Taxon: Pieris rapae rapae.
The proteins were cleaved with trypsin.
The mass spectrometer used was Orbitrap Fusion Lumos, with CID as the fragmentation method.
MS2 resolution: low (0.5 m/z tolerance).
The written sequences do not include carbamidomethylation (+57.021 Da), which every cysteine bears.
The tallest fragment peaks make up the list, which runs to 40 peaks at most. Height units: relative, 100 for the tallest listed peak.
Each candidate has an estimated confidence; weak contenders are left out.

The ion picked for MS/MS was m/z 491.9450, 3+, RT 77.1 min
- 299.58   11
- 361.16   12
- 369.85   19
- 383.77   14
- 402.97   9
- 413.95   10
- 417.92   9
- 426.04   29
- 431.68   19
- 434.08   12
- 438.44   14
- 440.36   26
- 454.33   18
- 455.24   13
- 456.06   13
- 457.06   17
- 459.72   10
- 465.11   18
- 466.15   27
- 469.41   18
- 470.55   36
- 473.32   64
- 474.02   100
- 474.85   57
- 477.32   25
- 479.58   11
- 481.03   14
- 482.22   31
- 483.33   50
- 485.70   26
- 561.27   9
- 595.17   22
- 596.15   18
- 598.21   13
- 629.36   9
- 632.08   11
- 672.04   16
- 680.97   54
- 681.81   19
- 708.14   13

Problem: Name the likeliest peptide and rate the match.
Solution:
  IPKEQGLLSFWR (prob. 99%)

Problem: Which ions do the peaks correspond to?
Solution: y11++ at 680.97, y4+ at 595.17, b7++ at 383.77, y2+ at 361.16

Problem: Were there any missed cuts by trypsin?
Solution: 1 missed, following K3.

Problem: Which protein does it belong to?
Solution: ADP/ATP translocase (PIBRA_LOCUS10692, A0A9P0TW21, Pieris brassicae), residues 66 to 77 (not unique: other genes encoding it, 2).